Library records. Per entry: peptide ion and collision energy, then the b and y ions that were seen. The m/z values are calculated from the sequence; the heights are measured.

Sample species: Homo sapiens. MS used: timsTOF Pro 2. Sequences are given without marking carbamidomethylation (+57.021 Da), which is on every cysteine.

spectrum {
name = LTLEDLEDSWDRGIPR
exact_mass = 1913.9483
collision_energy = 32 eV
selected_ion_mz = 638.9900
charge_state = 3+
m/z;intensidad;asignación
215.139;5864;b2
272.172;3103;y2
385.256;2156;y3
442.277;4482;y4
457.266;948;b4
493.762;7153;y8++
551.275;2241;y9++
572.293;862;b5
598.378;4741;y5
615.797;6123;y10++
672.339;4397;y11++
729.852;2328;y12++
794.374;10000;y13++
850.916;3276;y14++
901.439;4656;y15++
986.517;862;y8
1317.584;2844;b11
}

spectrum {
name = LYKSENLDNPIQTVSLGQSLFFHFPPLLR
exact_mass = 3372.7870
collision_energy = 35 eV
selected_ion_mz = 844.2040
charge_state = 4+
m/z;intensidad;asignación
277.155;2659;b2
288.203;7236;y2
405.250;5850;b3
482.243;4680;b8++
498.340;3298;y4
539.264;8726;b9++
587.332;4893;y9++
587.791;5000;b10++
595.393;4575;y5
621.324;4255;b5
643.874;3298;y10++
644.333;5107;b11++
687.390;4893;y11++
708.362;5532;b12++
735.367;3618;b6
742.461;7554;y6
758.886;6382;b13++
779.930;3723;y13++
836.472;1277;y14++
848.451;1064;b7
851.936;4893;b15++
879.520;6914;y7
879.988;10000;y15++
929.522;5532;y16++
963.478;2979;b8
980.046;6914;y17++
1001.018;3723;b18++
1026.588;3831;y8
1044.075;9785;y18++
1077.521;4468;b9
1100.618;2340;y19++
1101.076;6172;b20++
1149.144;2874;y20++
1173.657;5850;y9
1174.574;2554;b10
1174.610;4363;b21++
1263.679;5850;y22++
1286.741;1170;y10
1287.658;4893;b11
1373.773;2659;y11
}

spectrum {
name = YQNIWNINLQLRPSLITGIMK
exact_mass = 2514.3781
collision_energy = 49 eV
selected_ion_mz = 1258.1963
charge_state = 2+
m/z;intensidad;asignación
448.259;10000;y4
549.307;5591;y5
775.475;7798;y7
1356.803;5083;y12
1583.930;7627;y14
}

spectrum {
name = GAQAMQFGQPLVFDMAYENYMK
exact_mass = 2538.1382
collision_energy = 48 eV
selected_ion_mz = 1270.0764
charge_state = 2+
m/z;intensidad;asignación
328.162;1549;b4
459.202;6763;b5
555.260;3521;y4
587.261;5210;b6
734.329;3662;b7
791.350;10000;b8
918.403;1409;y7
919.409;8872;b9
1016.462;3804;b10
1049.443;6196;y8
1164.470;4084;y9
1228.614;1831;b12
1311.538;3098;y10
1375.683;4226;b13
1410.607;2817;y11
1620.744;5210;y13
1621.750;5068;b15
}

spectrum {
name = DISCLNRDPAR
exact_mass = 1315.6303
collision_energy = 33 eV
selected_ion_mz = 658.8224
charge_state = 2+
m/z;intensidad;asignación
343.209;10000;y3
458.236;1375;y4
589.265;5874;b5
728.380;1375;y6
859.409;1250;b7
974.436;6626;b8
1001.495;3501;y8
1071.489;2625;b9
1142.526;1375;b10
}

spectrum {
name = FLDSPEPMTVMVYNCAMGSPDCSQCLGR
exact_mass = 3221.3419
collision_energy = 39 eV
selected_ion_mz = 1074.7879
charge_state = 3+
m/z;intensidad;asignación
345.224;1443;y3
505.255;6187;y4
546.732;5054;y9++
590.248;4949;y10++
618.758;10000;y11++
684.279;5669;y12++
720.346;3918;y6
856.834;3711;y15++
880.376;1134;y7
917.407;1134;b8
938.366;3196;y16++
987.900;6084;y17++
1018.455;2166;b9
1092.456;3711;y9
1117.523;3918;b10
1179.488;1649;y10
1236.510;6699;y11
1248.564;3506;b11
1267.525;2062;y22++
1347.632;5156;b12
1367.550;2474;y12
1380.573;4741;y24++
}

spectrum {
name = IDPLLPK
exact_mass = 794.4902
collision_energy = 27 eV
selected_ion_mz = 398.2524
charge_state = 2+
m/z;intensidad;asignación
244.166;6826;y2
326.171;8096;b3
439.255;10000;b4
470.334;6665;y4
567.386;9048;y5
}

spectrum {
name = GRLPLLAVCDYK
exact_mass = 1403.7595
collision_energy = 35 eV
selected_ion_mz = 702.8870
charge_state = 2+
m/z;intensidad;asignación
310.176;6118;y2
327.214;1493;b3
537.351;4478;b5
585.234;10000;y4
650.435;4478;b6
684.302;4329;y5
721.472;6719;b7
755.339;4031;y6
820.540;1940;b8
980.571;1791;b9
1078.560;8359;y9
1095.598;3582;b10
1191.644;3284;y10
1258.661;3582;b11
}

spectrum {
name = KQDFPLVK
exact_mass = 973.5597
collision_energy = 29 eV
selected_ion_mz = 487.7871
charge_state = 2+
m/z;intensidad;asignación
246.181;6152;y2
257.161;6538;b2
372.188;1923;b3
456.318;5576;y4
519.256;10000;b4
603.386;5576;y5
616.309;9424;b5
718.413;2307;y6
729.393;6538;b6
828.461;2115;b7
846.472;8652;y7
}